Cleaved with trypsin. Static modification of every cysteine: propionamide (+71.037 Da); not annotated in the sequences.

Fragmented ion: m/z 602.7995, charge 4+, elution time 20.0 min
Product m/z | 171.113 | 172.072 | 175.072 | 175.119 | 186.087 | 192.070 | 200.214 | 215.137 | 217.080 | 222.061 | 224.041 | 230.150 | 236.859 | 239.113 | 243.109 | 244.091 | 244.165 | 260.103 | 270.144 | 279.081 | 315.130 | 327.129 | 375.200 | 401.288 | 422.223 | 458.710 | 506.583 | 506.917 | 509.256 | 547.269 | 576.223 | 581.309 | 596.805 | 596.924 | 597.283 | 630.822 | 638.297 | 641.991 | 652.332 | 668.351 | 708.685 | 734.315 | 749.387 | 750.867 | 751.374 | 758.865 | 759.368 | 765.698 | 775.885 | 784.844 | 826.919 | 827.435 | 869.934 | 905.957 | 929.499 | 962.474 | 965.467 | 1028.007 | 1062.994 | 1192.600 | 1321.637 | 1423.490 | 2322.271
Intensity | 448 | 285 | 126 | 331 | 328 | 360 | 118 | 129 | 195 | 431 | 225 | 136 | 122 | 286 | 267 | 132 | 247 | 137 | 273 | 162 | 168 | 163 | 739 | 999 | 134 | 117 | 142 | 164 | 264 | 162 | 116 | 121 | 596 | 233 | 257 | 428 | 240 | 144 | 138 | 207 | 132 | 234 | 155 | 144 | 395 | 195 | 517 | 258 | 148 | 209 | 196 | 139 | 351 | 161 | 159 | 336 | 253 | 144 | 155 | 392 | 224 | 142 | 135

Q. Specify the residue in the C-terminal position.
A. Lysine, i.e. K.

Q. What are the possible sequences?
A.
1. IGNAENASTTKEPSEKLESTSSK - confident, 99%

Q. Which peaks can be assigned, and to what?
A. 422.223 (y4); 509.256 (y5); 638.297 (y6); 751.374 (y7); 1192.600 (y11); 596.805 (y11++); 1321.637 (y12); 775.885 (y14++); 869.934 (y16++); 962.474 (y18++); 641.991 (y18+++); 708.685 (y20+++); 765.698 (y22+++); 171.113 (b2); 243.109 (int GNA); 315.130 (int NAE)

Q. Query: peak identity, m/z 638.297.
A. m/z 638.297 represents y6, namely the last 6 residues (ESTSSK), charge 1+.

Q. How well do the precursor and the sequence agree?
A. m/z (calc) = 602.8001; error = -1.1 ppm.

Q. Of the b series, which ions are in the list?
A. b2.

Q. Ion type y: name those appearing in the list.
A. y4, y5, y6, y7, y11, y12, y14, y16, y18, y20 and y22.